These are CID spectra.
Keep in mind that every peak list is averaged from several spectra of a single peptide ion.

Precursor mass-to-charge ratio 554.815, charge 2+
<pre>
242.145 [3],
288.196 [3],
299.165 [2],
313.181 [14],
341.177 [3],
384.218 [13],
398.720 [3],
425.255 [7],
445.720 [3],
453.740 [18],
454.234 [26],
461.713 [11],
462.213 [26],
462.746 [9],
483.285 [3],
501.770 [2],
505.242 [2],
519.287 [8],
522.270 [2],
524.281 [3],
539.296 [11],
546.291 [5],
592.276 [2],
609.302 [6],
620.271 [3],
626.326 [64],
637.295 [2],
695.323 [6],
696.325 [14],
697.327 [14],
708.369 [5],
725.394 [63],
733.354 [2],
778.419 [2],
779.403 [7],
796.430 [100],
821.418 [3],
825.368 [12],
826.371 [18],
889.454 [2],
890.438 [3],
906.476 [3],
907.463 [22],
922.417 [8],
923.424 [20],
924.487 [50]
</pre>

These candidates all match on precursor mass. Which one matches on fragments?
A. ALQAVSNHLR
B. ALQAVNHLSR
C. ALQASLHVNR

A = ALQAVSNHLR. Number of matched b and y ions: 14 for A, 10 for B and 8 for C.

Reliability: 0.99
Fragment ions: 242.145: internal LQ | 288.196: y(2)+ | 299.165: internal QAV | 313.181: b(3)+ | 384.218: b(4)+ | 398.720: y(7)++ | 425.255: y(3)+ | 453.740: y(8)-H2O++ | 454.234: y(8)-NH3++ | 462.746: y(8)++ | 483.285: b(5)+ | 519.287: y(9)++ | 522.270: y(4)-NH3+ | 539.296: y(4)+ | 546.291: precursor-NH3++ | 609.302: y(5)-NH3+ | 626.326: y(5)+ | 708.369: y(6)-NH3+ | 725.394: y(6)+ | 778.419: y(7)-H2O+ | 779.403: y(7)-NH3+ | 796.430: y(7)+ | 821.418: b(8)+ | 906.476: y(8)-H2O+ | 907.463: y(8)-NH3+ | 924.487: y(8)+